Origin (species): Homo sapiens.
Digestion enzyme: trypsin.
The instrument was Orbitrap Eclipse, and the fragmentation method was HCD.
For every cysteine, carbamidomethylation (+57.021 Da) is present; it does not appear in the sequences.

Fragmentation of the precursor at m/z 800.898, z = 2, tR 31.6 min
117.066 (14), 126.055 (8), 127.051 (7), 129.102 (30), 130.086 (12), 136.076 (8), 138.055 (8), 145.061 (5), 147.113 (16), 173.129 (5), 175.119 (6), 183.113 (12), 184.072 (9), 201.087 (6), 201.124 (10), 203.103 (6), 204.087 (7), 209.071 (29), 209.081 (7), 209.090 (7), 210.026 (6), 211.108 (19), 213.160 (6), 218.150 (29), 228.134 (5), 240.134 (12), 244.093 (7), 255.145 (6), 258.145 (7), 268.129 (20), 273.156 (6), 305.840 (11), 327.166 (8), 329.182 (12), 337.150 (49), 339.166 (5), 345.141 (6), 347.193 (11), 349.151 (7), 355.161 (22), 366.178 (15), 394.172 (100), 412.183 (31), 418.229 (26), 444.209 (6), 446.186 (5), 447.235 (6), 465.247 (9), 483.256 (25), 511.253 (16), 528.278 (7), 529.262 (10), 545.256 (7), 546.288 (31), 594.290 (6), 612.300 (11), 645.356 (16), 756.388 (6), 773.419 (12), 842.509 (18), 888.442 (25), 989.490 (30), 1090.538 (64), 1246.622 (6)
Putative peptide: (pyro)-QVGSGVTTDQVQAEAK
Assignment confidence: 0.99
Monoisotopic mass: 1599.7740 Da | Explained intensity: 80% | Observed mass: 1599.781 Da | Residues the ladder does not order: Q1-V2
Fragment annotation:
ion	m/z
internal-GS-CO	117.07
internal-GS-H2O	127.05
y1-H2O	129.10
y1-NH3	130.09
internal-GS	145.06
y1	147.11
a2	183.11
internal-AE	201.09
y2-NH3	201.12
internal-TT	203.10
b2	211.11
y2	218.15
internal-QV	228.13
a3	240.13
internal-DQ	244.09
internal-GVT	258.15
b3	268.13
a4	327.17
y3-H2O	329.18
b4-H2O	337.15
internal-TDQ	345.14
y3	347.19
b4	355.16
b5-H2O	394.17
b5	412.18
y4	418.23
internal-TDQV	444.21
internal-TTDQ	446.19
a6	483.26
b6	511.25
y5-H2O	528.28
y5-NH3	529.26
y5	546.29
b7-H2O	594.29
b7	612.30
y6	645.36
y7-NH3	756.39
y7	773.42
y8	888.44
y9	989.49
y10	1090.54
y12	1246.62